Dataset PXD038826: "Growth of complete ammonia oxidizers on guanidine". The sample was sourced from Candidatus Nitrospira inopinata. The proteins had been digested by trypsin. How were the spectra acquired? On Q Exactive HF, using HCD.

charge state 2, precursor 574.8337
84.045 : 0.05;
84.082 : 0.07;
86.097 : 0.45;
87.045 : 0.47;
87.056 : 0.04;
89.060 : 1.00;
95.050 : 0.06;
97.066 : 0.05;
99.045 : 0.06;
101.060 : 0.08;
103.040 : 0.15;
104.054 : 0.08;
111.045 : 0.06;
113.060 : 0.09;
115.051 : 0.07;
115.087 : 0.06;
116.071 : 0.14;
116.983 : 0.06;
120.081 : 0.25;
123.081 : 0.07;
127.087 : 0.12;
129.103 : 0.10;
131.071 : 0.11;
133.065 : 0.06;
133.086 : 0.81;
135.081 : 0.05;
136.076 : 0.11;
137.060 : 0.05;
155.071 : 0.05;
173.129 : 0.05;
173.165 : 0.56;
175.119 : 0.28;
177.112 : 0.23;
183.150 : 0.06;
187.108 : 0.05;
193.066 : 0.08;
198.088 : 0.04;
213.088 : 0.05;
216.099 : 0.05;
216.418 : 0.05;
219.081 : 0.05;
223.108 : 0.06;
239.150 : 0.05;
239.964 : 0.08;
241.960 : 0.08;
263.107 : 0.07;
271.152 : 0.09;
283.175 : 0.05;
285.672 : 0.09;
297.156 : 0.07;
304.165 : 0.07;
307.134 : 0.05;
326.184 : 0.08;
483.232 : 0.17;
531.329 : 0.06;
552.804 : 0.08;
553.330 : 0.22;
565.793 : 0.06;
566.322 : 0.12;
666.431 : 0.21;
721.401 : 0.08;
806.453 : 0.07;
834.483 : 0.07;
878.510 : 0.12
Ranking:
1. (carb)-ARPDLPLPAR, probability 65%
Peak labels: 86.097 imm L/I, 175.119 y1, 666.431 y6, 483.232 b4, 566.322 precursor-NH3²⁺, 878.510 y8, 271.152 b2, 326.184 y3-NH3, 806.453 b7, 115.051 b1, 87.056 a1